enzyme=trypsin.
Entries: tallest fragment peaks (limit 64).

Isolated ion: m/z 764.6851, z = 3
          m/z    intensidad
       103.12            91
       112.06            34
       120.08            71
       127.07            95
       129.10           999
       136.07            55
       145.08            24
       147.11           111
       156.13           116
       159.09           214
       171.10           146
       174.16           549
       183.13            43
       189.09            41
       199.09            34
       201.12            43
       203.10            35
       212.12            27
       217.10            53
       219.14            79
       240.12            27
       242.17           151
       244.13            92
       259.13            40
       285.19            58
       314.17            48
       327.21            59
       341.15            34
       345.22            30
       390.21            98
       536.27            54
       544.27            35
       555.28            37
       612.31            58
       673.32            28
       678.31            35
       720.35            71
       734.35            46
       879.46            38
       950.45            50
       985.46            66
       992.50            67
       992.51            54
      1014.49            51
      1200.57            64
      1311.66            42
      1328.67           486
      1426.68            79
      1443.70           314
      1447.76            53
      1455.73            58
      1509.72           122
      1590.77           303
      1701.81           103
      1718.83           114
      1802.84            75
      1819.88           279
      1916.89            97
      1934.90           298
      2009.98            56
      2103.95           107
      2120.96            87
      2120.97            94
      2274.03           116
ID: GNWDTEFNKEHTEERPFR
Chance of being right: 90%
Bonds covered: 7 of 17 | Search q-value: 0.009 | Measured neutral mass: 2291.033 Da | Residues whose order the peaks leave open: G1-N2, E6-N8, H11-R18
Fragment ions:
536.27  y8++
1200.57  y9
1328.67  y10
1718.83  y13
1819.88  y14
1934.90  y15
2120.97  y16
1311.66  y10-NH3
1701.81  y13-NH3
1802.84  y14-NH3
1916.89  y15-H2O
2103.95  y16-NH3
120.08  Imm-F
159.09  Imm-W